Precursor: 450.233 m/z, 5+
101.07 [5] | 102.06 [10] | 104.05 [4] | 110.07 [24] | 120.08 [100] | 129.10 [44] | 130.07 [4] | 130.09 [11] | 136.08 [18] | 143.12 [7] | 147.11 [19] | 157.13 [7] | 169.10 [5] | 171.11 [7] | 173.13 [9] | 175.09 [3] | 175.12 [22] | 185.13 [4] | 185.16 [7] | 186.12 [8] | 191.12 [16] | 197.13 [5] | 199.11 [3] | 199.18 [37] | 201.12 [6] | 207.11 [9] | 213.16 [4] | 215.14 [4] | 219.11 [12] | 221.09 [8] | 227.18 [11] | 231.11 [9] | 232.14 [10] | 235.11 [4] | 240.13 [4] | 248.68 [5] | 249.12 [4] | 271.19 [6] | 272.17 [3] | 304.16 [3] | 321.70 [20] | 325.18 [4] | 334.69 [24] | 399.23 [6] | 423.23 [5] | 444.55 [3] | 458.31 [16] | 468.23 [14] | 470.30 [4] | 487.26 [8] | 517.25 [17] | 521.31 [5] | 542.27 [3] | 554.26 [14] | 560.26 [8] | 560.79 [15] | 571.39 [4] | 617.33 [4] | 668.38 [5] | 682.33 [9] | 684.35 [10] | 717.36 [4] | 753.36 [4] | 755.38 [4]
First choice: VKELVEFAQDDDRLREER, probability 0.90
Modifications: none
Chemical formula: C95H155N29O34
Share of listed intensity explained: 29%
Bond coverage: 8 of 17
From protein: Clathrin interactor 1 (CLINT1, Q14677)
Location: 132-149
Precursor neutral mass: 2246.129 Da
Assignments:
101.07 → imm. Q
102.06 → imm. E
120.08 → imm. F
175.12 → y1
304.16 → y2
325.18 → y7 3+
444.55 → y10 3+
468.23 → y11 3+
470.30 → b4
487.26 → y7 2+
517.25 → y12 3+
560.26 → y13 3+

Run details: The origin of the sample is Homo sapiens. Experimental condition: strain: primary erythroid progenitor (CFU-E) cells; material: whole cell lysate; clinical group: healthy donor; treatment: unstimulated, growth factor deprived; method: label-free LC-MS/MS, Q Exactive. The proteins underwent trypsin digestion. Note that fragmentation was by HCD.